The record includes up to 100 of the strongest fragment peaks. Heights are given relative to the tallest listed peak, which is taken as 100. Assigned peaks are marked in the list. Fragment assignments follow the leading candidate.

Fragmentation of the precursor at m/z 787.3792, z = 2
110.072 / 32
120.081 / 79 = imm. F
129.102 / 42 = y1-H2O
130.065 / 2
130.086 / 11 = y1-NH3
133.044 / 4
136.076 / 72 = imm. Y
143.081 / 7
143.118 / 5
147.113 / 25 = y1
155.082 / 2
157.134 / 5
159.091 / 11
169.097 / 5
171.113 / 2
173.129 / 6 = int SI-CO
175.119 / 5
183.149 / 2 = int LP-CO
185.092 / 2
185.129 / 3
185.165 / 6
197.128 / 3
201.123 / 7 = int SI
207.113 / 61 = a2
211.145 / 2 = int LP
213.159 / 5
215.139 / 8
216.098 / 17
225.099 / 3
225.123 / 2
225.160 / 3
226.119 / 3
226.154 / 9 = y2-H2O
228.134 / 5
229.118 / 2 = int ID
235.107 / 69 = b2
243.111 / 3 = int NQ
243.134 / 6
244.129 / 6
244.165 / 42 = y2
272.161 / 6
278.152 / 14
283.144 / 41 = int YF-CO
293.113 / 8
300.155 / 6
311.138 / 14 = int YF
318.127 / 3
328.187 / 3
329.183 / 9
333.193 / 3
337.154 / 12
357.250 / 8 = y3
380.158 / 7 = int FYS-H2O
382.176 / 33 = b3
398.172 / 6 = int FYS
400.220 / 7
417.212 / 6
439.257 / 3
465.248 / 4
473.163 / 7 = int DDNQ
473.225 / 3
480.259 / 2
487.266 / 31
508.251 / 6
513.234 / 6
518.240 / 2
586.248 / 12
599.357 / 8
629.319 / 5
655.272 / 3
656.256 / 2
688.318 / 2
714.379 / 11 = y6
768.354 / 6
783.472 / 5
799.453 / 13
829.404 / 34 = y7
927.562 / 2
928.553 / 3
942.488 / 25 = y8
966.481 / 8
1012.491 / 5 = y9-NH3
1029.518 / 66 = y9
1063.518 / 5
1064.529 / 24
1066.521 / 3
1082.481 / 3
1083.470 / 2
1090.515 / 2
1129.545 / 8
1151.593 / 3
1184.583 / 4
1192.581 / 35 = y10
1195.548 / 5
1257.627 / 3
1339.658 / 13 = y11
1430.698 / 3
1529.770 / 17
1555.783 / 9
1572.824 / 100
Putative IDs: {"AYFYSIDDNQLPK": "99%"}
Elemental formula: C73H104N16O23; Explained intensity: 57%; Bonds covered: 9 of 12; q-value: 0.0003

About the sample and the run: Sampled organism(s): Nematostella vectensis. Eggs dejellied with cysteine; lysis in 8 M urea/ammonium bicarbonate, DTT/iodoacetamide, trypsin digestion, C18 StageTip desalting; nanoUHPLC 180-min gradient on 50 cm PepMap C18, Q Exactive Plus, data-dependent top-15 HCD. Digestion was done with trypsin. These are deconvoluted peaks, so an ion of higher charge, the precursor included, can appear at its 1+ m/z.